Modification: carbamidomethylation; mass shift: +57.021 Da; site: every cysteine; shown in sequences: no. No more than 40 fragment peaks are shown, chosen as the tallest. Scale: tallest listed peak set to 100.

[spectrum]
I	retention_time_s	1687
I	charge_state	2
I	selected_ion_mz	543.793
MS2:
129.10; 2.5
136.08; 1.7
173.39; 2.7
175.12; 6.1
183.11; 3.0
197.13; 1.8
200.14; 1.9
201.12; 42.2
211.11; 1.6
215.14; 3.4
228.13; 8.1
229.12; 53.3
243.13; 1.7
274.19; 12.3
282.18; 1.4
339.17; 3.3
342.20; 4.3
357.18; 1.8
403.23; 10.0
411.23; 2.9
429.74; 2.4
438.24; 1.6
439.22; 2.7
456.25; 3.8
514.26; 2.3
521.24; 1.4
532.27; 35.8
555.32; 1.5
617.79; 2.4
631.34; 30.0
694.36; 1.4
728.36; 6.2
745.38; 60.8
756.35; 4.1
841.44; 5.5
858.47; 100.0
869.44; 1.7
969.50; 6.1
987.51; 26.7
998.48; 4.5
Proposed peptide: VQ[+0.9840]LNVEEVR
Estimated probability: 0.99
Not ruled out: none
Elemental formula: C46H79N13O17; Monoisotopic mass: 1085.5717 Da; Share of listed intensity explained: 93%; Bonds covered: 8 of 8; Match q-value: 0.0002; From protein: Small ribosomal subunit protein uS3 (rpsC, A0A0D8FWT4); Residues: 99-107; Measured neutral mass: 1085.571 Da
Interpreted peaks: y7 858.47, y6 745.38, b2 229.12, a2 201.12, y4 532.27, y5 631.34, y8 987.51, y2 274.19, y3 403.23, internal LN 228.13, y6-NH3 728.36, y1 175.12, y8-H2O 969.50, y7-NH3 841.44, b3 342.20, b4 456.25, internal Q[+0.9840]L-CO 215.14, b4-NH3 439.22, y7 2+ 429.74, y4-H2O 514.26, internal LN-CO 200.14, internal Q[+0.9840]LN 357.18, internal Q[+0.9840]L 243.13, b4-H2O 438.24, b2-H2O 211.11, b5 555.32

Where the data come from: Biological source: Ferrimicrobium acidiphilum DSM 19497. Conditions of this sample: run type: fraction series; strain: DSM 19497; material: cells; fraction: basic reverse phase fraction 04. Protease: trypsin. The fragmentation method was HCD, and the measurements were made on Orbitrap Fusion.